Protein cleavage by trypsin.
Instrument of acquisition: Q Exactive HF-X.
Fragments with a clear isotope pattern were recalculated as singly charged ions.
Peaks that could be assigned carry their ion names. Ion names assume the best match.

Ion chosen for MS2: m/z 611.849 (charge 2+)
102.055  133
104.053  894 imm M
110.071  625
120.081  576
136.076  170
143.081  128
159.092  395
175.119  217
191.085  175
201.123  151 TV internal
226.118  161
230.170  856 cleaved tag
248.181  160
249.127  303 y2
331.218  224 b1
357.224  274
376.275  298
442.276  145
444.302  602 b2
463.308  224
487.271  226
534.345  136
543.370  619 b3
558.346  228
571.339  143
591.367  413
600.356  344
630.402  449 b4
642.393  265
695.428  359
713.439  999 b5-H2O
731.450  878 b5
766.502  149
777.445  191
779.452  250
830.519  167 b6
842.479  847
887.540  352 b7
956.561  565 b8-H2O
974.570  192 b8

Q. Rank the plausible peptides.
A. [TMT6plex]-TLVSTVGSMV - confident, 99%

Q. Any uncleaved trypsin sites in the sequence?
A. There are none.

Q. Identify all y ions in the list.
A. y2.

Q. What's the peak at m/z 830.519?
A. You are looking at b6 at m/z 830.519, which corresponds to the first 6 residues (TLVSTV), charge 1+.